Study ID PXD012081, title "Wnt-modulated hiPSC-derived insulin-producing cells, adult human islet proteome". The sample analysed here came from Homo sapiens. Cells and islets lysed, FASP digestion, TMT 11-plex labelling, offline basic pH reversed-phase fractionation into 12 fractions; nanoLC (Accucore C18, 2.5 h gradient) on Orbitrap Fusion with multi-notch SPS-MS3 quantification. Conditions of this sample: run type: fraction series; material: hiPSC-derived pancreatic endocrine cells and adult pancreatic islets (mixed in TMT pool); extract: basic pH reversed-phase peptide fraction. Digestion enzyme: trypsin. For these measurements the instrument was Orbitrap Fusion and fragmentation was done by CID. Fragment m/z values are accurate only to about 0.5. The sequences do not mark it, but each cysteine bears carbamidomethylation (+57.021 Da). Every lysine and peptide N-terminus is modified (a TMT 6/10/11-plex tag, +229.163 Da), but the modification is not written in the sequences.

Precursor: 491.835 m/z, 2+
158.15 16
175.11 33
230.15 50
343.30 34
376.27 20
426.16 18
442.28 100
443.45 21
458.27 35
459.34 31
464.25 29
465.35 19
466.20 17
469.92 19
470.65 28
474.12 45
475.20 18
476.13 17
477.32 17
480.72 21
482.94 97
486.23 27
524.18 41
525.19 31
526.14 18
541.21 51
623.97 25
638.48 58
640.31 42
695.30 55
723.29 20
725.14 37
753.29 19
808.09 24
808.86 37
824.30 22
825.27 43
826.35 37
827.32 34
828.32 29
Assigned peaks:
- 158.15: y1-17
- 175.11: y1
- 343.30: b1
- 442.28: b2
- 443.45: b2+i
- 482.94: p-18^2
- 541.21: y5
- 638.48: b4
- 640.31: y6
- 695.30: b5
Matches:
1) LVPVGLR	moderate
Observed mass: 981.655 Da